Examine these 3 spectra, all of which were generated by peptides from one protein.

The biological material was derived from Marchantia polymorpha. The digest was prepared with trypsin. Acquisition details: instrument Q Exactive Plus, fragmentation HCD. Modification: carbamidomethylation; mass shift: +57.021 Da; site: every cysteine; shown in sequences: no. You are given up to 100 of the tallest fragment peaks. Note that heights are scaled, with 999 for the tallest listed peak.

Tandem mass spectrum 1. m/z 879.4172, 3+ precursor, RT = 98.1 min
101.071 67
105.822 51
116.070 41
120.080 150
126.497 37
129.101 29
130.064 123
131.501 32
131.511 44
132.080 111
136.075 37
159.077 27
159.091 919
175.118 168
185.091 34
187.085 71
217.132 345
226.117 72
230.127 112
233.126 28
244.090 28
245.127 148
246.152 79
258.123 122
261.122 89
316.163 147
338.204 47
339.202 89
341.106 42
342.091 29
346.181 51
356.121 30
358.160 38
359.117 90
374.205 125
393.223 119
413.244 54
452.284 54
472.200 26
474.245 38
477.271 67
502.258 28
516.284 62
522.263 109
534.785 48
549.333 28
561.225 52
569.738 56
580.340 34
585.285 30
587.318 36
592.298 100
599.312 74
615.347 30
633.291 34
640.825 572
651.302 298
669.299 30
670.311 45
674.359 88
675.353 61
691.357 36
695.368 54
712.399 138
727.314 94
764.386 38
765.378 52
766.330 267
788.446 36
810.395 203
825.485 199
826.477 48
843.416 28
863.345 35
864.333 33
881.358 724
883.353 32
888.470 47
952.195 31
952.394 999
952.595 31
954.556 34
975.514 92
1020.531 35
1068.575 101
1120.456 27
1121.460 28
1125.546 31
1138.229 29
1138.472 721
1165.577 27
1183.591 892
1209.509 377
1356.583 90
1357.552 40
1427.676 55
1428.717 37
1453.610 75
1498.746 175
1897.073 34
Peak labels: 175.118 -> y1; 246.152 -> y2; 393.223 -> y3; 522.263 -> y4; 651.302 -> y5; 766.330 -> y6; 881.358 -> y7; 952.394 -> y8; 1138.472 -> y9; 569.738 -> y9²⁺; 1209.509 -> y10; 1356.583 -> y11; 727.314 -> y12²⁺; 261.122 -> b2; 374.205 -> b3; 599.312 -> b5; 712.399 -> b6; 825.485 -> b7; 1068.575 -> b9; 1183.591 -> b10; 1498.746 -> b13; 633.291 -> y5-H2O; 863.345 -> y7-H2O; 864.333 -> y7-NH3; 1120.456 -> y9-H2O; 561.225 -> y9-NH3²⁺; 695.368 -> b6-NH3; 1165.577 -> b10-H2O; 233.126 -> a2; 217.132 -> PF-CO internal; 226.117 -> PQ internal; 230.127 -> AW-CO internal; 244.090 -> QD internal; 245.127 -> PF internal; 258.123 -> AW internal; 316.163 -> PFA internal; 339.202 -> IPQ internal; 359.117 -> QDD internal; 452.284 -> IPQL internal; 472.200 -> LQDD internal; 549.333 -> PIPQL internal; 580.340 -> PQLLQ internal; 101.071 -> imm(Q); 120.080 -> imm(F); 136.075 -> imm(Y); 159.091 -> imm(W); 1121.460 -> y9-H2O isotope
Likeliest peptide: YPIPQLLQDDPFAWADDEEFAR (98%)

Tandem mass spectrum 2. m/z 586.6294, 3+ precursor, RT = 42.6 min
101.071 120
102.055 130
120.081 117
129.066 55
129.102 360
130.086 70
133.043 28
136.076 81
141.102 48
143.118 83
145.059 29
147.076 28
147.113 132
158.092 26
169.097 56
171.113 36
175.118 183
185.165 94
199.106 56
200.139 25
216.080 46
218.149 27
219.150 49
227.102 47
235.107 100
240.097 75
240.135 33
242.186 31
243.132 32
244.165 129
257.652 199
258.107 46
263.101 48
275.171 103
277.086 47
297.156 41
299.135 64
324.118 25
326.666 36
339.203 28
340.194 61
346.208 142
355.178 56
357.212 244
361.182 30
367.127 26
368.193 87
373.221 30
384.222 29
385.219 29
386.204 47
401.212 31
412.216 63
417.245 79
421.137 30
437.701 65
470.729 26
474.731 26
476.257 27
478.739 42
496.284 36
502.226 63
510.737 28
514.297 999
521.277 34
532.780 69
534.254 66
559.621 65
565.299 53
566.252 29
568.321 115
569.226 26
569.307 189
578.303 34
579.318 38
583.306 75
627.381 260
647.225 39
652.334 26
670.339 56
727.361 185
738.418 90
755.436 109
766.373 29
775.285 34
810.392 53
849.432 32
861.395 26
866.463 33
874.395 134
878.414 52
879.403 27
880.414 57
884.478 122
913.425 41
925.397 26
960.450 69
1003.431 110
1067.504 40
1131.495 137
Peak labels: 147.113 -> y1; 218.149 -> y2; 275.171 -> y3; 346.208 -> y4; 417.245 -> y5; 514.297 -> y6; 257.652 -> y6²⁺; 627.381 -> y7; 755.436 -> y8; 884.478 -> y9; 242.186 -> b2; 357.212 -> b3; 583.306 -> b5; 670.339 -> b6; 727.361 -> b7; 874.395 -> b8; 437.701 -> b8²⁺; 1003.431 -> b9; 502.226 -> b9²⁺; 1131.495 -> b10; 566.252 -> b10²⁺; 129.102 -> y1-H2O; 130.086 -> y1-NH3; 200.139 -> y2-H2O; 738.418 -> y8-NH3; 866.463 -> y9-H2O; 339.203 -> b3-H2O; 565.299 -> b5-H2O; 652.334 -> b6-H2O; 326.666 -> b6-H2O²⁺; 355.178 -> b7-H2O²⁺; 810.392 -> b8-CH4SO; 1067.504 -> b10-CH4SO; 129.066 -> AG internal; 141.102 -> PA-CO internal; 145.059 -> SG internal; 169.097 -> PA internal; 199.106 -> PE-CO internal; 227.102 -> PE internal; 240.097 -> EQ-H2O internal; 240.135 -> PAA internal; 258.107 -> EQ internal; 277.086 -> M[Oxidation]E internal; 297.156 -> PAAG internal; 368.193 -> PAAGA internal; 421.137 -> ESGM[Oxidation] internal; 101.071 -> imm(Q); 102.055 -> imm(E)
Likeliest peptide: KIDPESGM[Oxidation]EQLPAAGAK (99%)

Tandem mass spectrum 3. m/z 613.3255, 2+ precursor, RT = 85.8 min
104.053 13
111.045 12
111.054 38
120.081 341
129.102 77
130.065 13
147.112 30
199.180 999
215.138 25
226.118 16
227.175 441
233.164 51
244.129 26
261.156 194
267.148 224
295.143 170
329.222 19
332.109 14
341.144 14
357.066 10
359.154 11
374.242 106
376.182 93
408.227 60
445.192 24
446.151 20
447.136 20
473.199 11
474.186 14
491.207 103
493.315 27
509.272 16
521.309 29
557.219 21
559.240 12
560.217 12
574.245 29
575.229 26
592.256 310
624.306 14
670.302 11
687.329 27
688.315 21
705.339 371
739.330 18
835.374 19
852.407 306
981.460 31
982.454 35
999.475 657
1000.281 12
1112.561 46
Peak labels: 147.112 -> y1; 261.156 -> y2; 376.182 -> y3; 491.207 -> y4; 592.256 -> y5; 705.339 -> y6; 852.407 -> y7; 999.475 -> y8; 1112.561 -> y9; 227.175 -> b2; 374.242 -> b3; 521.309 -> b4; 129.102 -> y1-H2O; 244.129 -> y2-NH3; 359.154 -> y3-NH3; 473.199 -> y4-H2O; 474.186 -> y4-NH3; 574.245 -> y5-H2O; 575.229 -> y5-NH3; 687.329 -> y6-H2O; 688.315 -> y6-NH3; 835.374 -> y7-NH3; 981.460 -> y8-H2O; 982.454 -> y8-NH3; 199.180 -> a2; 493.315 -> a4; 215.138 -> LT internal; 267.148 -> FF-CO internal; 295.143 -> FF internal; 332.109 -> TDD internal; 408.227 -> IFF internal; 445.192 -> LTDD internal; 446.151 -> TDDN internal; 509.272 -> FFLT internal; 120.081 -> imm(F)
Likeliest peptide: LIFFLTDDNK (99%)

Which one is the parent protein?
Lipoxygenase (AXG93_4776s1140, A0A176VTJ9).

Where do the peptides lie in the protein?
KIDPESGMEQLPAAGAK (315-331), YPIPQLLQDDPFAWADDEEFAR (433-454), LIFFLTDDNK (547-556).

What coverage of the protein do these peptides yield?
The peptides cover 49 of the 955 residues, i.e. 5%.